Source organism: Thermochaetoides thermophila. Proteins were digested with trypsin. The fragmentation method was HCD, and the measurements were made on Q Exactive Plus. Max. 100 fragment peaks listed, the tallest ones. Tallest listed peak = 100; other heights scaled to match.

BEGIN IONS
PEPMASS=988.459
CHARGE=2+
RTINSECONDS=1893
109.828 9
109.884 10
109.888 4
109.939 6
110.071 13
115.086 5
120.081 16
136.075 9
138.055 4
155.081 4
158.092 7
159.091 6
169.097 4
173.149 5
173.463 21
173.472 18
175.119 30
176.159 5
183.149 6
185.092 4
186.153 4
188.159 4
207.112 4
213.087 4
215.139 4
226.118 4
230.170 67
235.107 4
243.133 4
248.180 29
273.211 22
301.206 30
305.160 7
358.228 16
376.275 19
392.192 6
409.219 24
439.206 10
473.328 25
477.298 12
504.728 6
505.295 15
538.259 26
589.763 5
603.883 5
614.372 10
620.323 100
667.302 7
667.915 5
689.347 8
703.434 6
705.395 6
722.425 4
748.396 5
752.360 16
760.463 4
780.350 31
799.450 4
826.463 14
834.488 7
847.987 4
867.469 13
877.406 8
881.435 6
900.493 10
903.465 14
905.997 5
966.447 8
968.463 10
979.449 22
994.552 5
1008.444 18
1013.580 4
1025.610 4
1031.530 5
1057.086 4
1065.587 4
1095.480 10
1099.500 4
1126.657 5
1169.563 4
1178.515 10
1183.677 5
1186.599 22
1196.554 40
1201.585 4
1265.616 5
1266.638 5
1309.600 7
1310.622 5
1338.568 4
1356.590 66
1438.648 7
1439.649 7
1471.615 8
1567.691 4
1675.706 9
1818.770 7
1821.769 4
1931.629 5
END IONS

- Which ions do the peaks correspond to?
  175.119 = y1+ +R; 409.219 = y3+ +SF; 538.259 = y4+ +E; 667.302 = y5+ +E; 881.435 = y7+ +TL; 968.463 = y8+ +S; 1099.500 = y9+ +M; 1196.554 = y10+ +P; 1356.590 = y11+ +C(cam); 1471.615 = y12+ +D; 1675.706 = y14+ +GF; 301.206 = b1+ +(tmt)-A; 358.228 = b2+ +G; 505.295 = b3+ +F; 620.323 = b4+ +D; 780.350 = b5+ +C(cam); 877.406 = b6+ +P; 1008.444 = b7+ +M; 1095.480 = b8+ +S; 1309.600 = b10+ +TL; 1438.648 = b11+ +E; 1567.691 = b12+ +E; 158.092 = y1-NH3+; 305.160 = y2-NH3+; 392.192 = y3-NH3+; 1338.568 = y11-H2O+; 1178.515 = b9-H2O+; 273.211 = a1+; 477.298 = a3+; 752.360 = a5+; 979.449 = precursor-H2O++; 207.112 = internal-SF-CO; 215.139 = internal-TL; 235.107 = internal-SF; 243.133 = internal-LE; 120.081 = immonium F; 230.170 = tag ion; 1439.649 = b11+ isotope

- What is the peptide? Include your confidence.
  {"(tmt)-AGFDC(cam)PMSTLEESFR": 0.99}